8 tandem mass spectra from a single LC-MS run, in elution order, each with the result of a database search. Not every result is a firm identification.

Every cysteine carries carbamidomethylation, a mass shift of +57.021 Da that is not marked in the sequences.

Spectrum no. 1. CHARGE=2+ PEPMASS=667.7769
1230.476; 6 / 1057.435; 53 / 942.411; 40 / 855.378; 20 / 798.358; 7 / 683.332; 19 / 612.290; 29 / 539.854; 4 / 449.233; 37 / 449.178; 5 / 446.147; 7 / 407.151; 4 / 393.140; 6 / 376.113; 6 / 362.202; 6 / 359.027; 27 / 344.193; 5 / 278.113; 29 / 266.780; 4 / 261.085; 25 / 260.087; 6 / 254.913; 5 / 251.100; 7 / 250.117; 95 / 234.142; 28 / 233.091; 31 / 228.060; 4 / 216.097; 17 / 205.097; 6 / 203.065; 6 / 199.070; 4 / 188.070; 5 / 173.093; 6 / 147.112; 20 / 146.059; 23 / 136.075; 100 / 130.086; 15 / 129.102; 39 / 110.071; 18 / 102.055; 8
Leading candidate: NYDSGN(deam)AYSQSK
Match confidence: 99%
Lower-ranked matches: none
Calculated monoisotopic mass: 1333.5422 Da; Bonds covered: 10 of 11; Observed mass: 1333.539 Da
Peaks accounted for:
immonium Y 136.075
a2 250.117
y10 1057.435
y9 942.411
y1-H2O 129.102
y4 449.233
int. YS-H2O 233.091
y5 612.290
b2 278.113
y2 234.142
b2-NH3 261.085
y1 147.112
y8 855.378
y6 683.332
int. SQ 216.097
y1-NH3 130.086
int. YS 251.100
y7 798.358
y3 362.202
int. DSG 260.087
b3 393.140
b3-NH3 376.113
int. DS 203.065
y3-H2O 344.193
int. GN(deam)AY 407.151

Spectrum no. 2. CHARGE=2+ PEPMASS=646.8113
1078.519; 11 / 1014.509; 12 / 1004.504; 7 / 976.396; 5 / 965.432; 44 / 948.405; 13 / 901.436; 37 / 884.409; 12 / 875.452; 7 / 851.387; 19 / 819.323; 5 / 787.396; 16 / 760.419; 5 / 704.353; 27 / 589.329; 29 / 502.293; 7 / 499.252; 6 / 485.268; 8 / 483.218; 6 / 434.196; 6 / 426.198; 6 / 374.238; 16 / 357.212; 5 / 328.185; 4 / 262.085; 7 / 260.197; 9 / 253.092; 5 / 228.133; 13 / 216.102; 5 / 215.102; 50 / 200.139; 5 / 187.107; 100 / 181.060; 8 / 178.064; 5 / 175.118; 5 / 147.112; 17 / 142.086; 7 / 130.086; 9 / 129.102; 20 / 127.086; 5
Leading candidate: DVINM(ox)DSQNLK
Match confidence: 99%
Lower-ranked matches: none
Calculated monoisotopic mass: 1291.6078 Da; Bonds covered: 9 of 10; Observed mass: 1291.608 Da; Specificity: one end was not made by the enzyme
Peaks accounted for:
a2 187.107
b2 215.102
y8 965.432
y8-CH4SO 901.436
y5 589.329
y6 704.353
y1-H2O 129.102
y7 851.387
y1 147.112
y3 374.238
y7-CH4SO 787.396
y8-NH3 948.405
int. IN 228.133
y9 1078.519
y1-NH3 130.086
y2 260.197
y4-NH3 485.268
int. NM(ox) 262.085
y4 502.293
y7^2 426.198
y8^2 483.218
int. IN-CO 200.139
y3-NH3 357.212
b3 328.185

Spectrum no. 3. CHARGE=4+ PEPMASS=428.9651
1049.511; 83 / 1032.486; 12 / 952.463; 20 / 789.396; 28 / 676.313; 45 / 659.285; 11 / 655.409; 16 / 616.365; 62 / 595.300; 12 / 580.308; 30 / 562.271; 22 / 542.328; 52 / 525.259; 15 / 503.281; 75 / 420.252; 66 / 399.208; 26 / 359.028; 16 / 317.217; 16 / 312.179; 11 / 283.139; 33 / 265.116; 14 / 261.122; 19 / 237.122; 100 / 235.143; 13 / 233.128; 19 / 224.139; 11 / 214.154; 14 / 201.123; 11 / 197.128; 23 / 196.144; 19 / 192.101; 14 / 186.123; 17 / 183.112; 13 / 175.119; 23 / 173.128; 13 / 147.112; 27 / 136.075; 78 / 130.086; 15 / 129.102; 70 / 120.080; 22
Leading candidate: TYVN(deam)GKPYINYSHR
Match confidence: 90%
Lower-ranked matches: none
Calculated monoisotopic mass: 1711.8318 Da; Bonds covered: 9 of 13; Observed mass: 1711.831 Da
Peaks accounted for:
a2 237.122
y8 1049.511
immonium Y 136.075
y5 676.313
y6 789.396
y3 399.208
y1 175.119
y4 562.271
y7 952.463
int. PY-CO 233.128
int. PY 261.122
int. GK 186.123
y8^2 525.259
b2 265.116
y8-NH3 1032.486
y5-NH3 659.285
y2 312.179

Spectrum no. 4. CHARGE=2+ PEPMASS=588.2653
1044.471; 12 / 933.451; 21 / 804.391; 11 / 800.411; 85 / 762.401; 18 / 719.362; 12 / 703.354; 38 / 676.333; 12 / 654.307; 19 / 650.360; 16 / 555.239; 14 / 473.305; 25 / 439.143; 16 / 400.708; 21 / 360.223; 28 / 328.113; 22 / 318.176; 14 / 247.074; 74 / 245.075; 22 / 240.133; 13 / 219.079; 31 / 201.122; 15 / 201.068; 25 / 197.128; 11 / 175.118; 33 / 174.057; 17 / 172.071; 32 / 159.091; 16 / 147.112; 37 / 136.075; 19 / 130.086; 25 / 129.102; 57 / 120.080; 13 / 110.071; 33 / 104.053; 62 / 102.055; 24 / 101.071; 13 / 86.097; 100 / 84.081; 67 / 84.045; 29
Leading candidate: MDEPN(deam)DINVK
Match confidence: 95%
Lower-ranked matches: none
Calculated monoisotopic mass: 1174.5176 Da; Bonds covered: 7 of 9; Observed mass: 1174.516 Da
Peaks accounted for:
immonium L/I 86.097
y7 800.411
b2 247.074
immonium K-NH3 84.081
immonium M 104.053
y1-H2O 129.102
y6 703.354
y1 147.112
a2 219.079
immonium E-H2O 84.045
y3 360.223
y1-NH3 130.086
y4 473.305
immonium E 102.055
int. DE 245.075
int. PN(deam)D 328.113
y7^2 400.708
int. PN(deam)DINV 654.307
int. PN(deam)DIN 555.239
y9 1044.471

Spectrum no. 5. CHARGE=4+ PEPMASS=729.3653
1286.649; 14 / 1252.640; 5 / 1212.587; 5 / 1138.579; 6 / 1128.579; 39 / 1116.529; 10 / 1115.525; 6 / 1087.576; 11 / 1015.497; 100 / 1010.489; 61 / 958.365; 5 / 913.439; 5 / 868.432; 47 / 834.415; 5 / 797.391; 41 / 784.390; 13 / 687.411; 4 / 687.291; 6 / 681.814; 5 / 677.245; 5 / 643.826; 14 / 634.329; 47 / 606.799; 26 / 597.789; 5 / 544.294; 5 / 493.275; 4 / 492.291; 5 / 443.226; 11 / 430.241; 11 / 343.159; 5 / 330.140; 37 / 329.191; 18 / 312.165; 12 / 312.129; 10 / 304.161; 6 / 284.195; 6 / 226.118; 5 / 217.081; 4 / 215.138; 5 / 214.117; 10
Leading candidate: NVELLHIHTEGPGTYN(deam)KPEYEGIFR
Match confidence: 55%
Lower-ranked matches: NVELLHIHTEGPGTYNKPEYEGIFR picked at isotope +1 (10%); anything else (35%)
Observed mass: 2913.432 Da
Peaks accounted for under the best match:
y8 1010.489
y22^4 643.826
y22^2 1286.649
y6 784.390
b2 214.117
y9 1138.579
y7 913.439
b3 343.159
y4 492.291

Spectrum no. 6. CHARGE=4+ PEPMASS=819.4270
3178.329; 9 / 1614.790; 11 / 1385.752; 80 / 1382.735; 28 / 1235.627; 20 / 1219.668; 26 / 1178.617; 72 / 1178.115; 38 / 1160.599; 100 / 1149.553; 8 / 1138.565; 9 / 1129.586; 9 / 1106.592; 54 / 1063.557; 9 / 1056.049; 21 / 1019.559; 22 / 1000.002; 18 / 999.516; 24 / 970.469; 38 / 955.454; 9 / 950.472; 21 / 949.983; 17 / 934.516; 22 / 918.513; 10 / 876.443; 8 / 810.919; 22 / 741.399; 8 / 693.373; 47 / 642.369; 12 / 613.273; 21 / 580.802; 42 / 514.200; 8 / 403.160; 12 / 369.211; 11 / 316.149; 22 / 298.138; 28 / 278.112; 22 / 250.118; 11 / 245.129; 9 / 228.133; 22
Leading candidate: ESVVLNYNPFIVFHNDPKPEYQNQLLR picked at isotope +1
Match confidence: 55%
Lower-ranked matches: ESVVLNYN(deam)PFIVFHNDPKPEYQNQLLR (30%); anything else (15%)
Observed mass: 3273.679 Da (M+1 peak)
Peaks accounted for under the best match:
y9 1160.599
y11 1385.752
y19^2 iso1 1178.617
y11^2 693.373
y9^2 580.802
y19^2 1178.115
b3-H2O 298.138
y16^2 999.516
int. NY 278.112
y7 934.516
b3 316.149
int. LN 228.133
y17^2 1056.049
y15^2 949.983
int. NY-CO 250.118
y8 1063.557
int. PF 245.129
y18^2 1129.586
int. FHND 514.200
y14^2 876.443

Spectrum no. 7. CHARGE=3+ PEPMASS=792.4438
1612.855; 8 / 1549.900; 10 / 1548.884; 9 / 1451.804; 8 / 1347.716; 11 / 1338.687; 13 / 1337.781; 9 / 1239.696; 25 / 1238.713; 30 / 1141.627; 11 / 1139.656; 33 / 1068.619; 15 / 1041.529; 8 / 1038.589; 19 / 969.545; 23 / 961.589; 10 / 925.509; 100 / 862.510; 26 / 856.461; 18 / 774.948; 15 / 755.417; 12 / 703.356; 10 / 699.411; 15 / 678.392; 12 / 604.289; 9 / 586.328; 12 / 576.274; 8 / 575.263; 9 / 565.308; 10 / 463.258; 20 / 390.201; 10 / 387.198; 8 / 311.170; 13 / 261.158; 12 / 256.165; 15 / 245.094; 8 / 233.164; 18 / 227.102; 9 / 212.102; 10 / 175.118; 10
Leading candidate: VGVVDIENPNVVAVLTHATSIAR picked at isotope +1
Match confidence: 98%
Lower-ranked matches: none
Calculated monoisotopic mass: 2373.3016 Da; Bonds covered: 11 of 22; Observed mass: 2374.310 Da (M+1 peak)
Peaks accounted for:
y11 1139.656
y12 1238.713
y9 969.545
y8 856.461
y10 1068.619
y15^2 774.948
b3 256.165
int. PNV 311.170
y7 755.417
y15 iso1 1549.900
y1 175.118
y13 1337.781
y15 1548.884
y14 1451.804

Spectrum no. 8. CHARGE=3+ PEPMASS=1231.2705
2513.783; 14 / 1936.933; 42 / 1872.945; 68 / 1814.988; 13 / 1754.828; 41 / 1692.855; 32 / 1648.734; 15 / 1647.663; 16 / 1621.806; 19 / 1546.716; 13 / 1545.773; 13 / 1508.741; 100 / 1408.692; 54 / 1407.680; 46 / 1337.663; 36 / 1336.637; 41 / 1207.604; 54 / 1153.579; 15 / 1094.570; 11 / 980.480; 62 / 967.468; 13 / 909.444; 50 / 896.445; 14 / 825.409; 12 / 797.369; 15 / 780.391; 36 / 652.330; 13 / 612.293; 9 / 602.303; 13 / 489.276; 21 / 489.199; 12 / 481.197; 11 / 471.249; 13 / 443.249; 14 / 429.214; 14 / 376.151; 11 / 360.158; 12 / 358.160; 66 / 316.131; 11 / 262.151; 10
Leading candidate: LEDLMWAALTDSHTGLPM(ox)AITAENLAEQYNISR picked at isotope +1
Match confidence: 75%
Lower-ranked matches: LEDLM(ox)WAALTDSHTGLPMAITAENLAEQYNISR picked at isotope +1 (10%); anything else (15%)
Observed mass: 3690.790 Da (M+1 peak)
Peaks accounted for under the best match:
y13 1508.741
y17-CH4SO 1872.945
b3 358.160
y8 980.480
y12 iso1 1408.692
y10 1207.604
y7 909.444
y12 1407.680
y17 1936.933
y11 1336.637
b16 1754.828
y6 780.391
y15 1692.855
y4 489.276
y14 1621.806
int. LPM(ox)A 429.214
a4 443.249
b4 471.249
y5 652.330
int. DLM 360.158
int. EDLM 489.199
int. PM(ox)A 316.131
y2 262.151

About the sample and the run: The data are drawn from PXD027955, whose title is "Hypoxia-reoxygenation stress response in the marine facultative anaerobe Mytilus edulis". Sample source (organism): Mytilus edulis. The study tests how isolated mitochondria of the blue mussel respond to acute hypoxia-reoxygenation stress (10 min anoxia then 15 min reoxygenation) compared with normoxic controls. Enriched mitochondrial phosphoproteins were analysed by label-free LC-MS/MS in five biological replicates per condition. Recorded for this sample: material: digestive gland mitochondria; extract: phosphoprotein enrichment; treatment: normoxic control. Protein cleavage by trypsin. Acquisition instrument: Q Exactive.